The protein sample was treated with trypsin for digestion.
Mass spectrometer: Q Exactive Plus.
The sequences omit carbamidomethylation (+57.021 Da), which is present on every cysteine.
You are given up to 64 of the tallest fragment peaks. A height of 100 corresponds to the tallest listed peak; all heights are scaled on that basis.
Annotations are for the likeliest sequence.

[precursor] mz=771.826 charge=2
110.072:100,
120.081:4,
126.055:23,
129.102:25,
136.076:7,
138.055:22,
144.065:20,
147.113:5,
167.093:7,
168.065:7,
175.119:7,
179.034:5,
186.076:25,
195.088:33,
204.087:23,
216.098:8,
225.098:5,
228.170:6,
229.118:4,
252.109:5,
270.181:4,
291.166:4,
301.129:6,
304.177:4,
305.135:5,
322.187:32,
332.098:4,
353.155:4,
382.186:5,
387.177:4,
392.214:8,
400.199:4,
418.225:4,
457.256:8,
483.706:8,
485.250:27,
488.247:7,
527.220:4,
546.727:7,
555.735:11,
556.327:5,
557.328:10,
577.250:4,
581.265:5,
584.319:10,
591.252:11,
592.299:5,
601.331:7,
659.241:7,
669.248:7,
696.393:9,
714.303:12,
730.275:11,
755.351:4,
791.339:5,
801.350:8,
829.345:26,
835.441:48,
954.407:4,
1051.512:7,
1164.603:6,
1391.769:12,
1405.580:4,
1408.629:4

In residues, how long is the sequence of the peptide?
The peptide has 15 residues.

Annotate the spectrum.
577.250 [y6], 714.303 [y7 +H], 1405.580 [y14], 195.088 [b2 +HG], 252.109 [b3 +G], 659.241 [b6 +YED], 730.275 [b7 +A], 829.345 [b8 +V], 483.706 [b9++ +H], 527.220 [b10++ +S], 555.735 [b11++ +G], 591.252 [b12++ +A], 546.727 [b11-H2O++], 167.093 [a2], 801.350 [a8], 216.098 [SGA internal], 353.155 [HSGA internal], 110.072 [immonium H], 136.076 [immonium Y]

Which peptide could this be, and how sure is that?
HGGYEDAVHSGALDD
Conf.: 0.99
Other possibilities: none

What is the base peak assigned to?
The ion immonium H gives the peak at m/z 110.072; it corresponds to the immonium ion of histidine.

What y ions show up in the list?
y6, y7 and y14.

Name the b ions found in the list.
b2, b3, b6, b7, b8, b9, b10, b11 and b12.

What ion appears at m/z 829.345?
The ion at m/z 829.345 is b8, corresponding to the first 8 residues (HGGYEDAV), charge 1+.